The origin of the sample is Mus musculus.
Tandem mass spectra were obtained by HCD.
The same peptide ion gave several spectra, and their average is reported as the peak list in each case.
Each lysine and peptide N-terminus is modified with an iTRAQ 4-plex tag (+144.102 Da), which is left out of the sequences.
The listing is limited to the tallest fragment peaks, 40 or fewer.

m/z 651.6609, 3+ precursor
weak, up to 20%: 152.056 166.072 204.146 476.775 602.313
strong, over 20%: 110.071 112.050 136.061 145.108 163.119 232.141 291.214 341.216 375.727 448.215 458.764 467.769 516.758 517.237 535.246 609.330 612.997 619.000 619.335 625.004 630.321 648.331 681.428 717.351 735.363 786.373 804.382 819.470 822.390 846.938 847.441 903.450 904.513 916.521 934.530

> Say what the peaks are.
110.07 is imm(H); 145.11 is intact tag; 204.15 is a1; 232.14 is b1; 291.21 is y1; 341.22 is y4^2+; 375.73 is y5-98^2+; 448.22 is b3; 467.77 is y7-98^2+; 516.76 is y7^2+; 517.24 is b4-18; 535.25 is b4; 619.00 is p-98^3+; 619.34 is p-98^3+ 13C; 630.32 is b5-18; 648.33 is b5; 681.43 is y4; 717.35 is b6-18; 735.36 is b6; 804.38 is b7-18; 822.39 is b7; 903.45 is b8-18; 934.53 is y7-98

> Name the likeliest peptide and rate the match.
SSESLSSVPSS(+79.97)PHRK (prob. 95%)

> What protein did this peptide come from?
Protein DOP1B (Dop1b, Q3UHQ6), residues 709 to 723.

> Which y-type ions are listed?
y1, y4 and y7.

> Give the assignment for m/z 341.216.
At m/z 341.216 the ion is y4^2+, which denotes the last 4 residues (PHRK), charge 2+.

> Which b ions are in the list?
b1, b3, b4, b5, b6 and b7.